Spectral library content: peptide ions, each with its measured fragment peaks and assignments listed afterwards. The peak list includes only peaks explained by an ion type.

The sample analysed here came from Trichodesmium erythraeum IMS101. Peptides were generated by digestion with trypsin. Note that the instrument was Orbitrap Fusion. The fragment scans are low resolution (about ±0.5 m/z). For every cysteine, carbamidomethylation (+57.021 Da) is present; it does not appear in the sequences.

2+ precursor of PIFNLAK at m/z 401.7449
129.09 28 y1-H2O
147.15 32 y1
183.17 100 a2
200.10 20 y2-H2O
211.14 22 b2
218.15 31 y2
330.20 13 a3
331.19 30 y3
341.18 7 b3-NH3
358.16 14 b3
428.21 10 y4-NH3
445.26 27 y4
472.21 30 b4
473.22 12 b4 13C
557.28 11 a5
585.27 9 b5
592.32 49 y5
705.41 23 y6
Probability correct: 0.99

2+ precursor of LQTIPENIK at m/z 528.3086
129.19 2 y1-H2O
147.12 3 y1
225.13 8 b2-NH3
242.21 17 b2 or y2-H2O
260.25 2 y2
300.67 3 y5++
325.19 11 b3-H2O
343.23 10 b3
374.22 11 y3
503.34 2 y4
582.34 4 y5-H2O
583.28 5 y5-NH3
600.34 100 y5
601.33 28 y5 13C
713.37 8 y6
714.36 3 y6 13C
814.47 30 y7
815.46 9 y7 13C
925.49 6 y8-NH3
926.50 2 y8-NH3 13C
Probability correct: 0.99